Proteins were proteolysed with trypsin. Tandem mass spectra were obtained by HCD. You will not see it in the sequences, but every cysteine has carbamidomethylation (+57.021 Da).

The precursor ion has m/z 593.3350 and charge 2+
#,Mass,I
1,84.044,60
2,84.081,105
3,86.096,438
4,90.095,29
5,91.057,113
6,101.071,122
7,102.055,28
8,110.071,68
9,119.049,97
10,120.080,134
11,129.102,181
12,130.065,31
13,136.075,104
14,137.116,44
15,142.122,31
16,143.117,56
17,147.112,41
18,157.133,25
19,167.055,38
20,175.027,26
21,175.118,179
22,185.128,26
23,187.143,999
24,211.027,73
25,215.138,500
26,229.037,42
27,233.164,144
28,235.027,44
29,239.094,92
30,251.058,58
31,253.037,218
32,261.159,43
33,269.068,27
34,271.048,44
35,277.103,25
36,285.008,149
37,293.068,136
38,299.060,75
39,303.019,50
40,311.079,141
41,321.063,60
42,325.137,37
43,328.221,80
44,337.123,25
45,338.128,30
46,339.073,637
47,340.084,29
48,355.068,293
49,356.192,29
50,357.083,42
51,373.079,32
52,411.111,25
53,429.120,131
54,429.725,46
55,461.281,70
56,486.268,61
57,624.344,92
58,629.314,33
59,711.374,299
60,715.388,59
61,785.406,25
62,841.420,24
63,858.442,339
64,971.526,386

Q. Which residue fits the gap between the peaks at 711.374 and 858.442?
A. It works out to 147.068, which fits phenylalanine (F) (residue mass 147.068).

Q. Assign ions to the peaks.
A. y(1)+ 175.118 | y(4)+ 461.281 | y(5)+ 624.344 | y(6)+ 711.374 | y(6)++ 356.192 | y(7)+ 858.442 | y(7)++ 429.725 | y(8)+ 971.526 | y(8)++ 486.268 | b(2)+ 215.138 | b(3)+ 328.221 | y(7)-NH3+ 841.420 | a(2)+ 187.143 | internal LF-CO 233.164 | internal LF 261.159 | imm K-NH3 84.081 | imm L/I 86.096 | imm F 120.080 | imm Y 136.075

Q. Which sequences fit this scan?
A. TILFSYGTKR, probability 99%

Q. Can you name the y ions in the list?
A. y1, y4, y5, y6, y7 and y8.

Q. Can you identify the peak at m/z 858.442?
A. The annotation at m/z 858.442 is y(7)+, which stands for the last 7 residues (FSYGTKR), charge 1+.

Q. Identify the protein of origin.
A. Pentraxin-related protein PTX3 (PTX3, P26022), residues 222 to 231.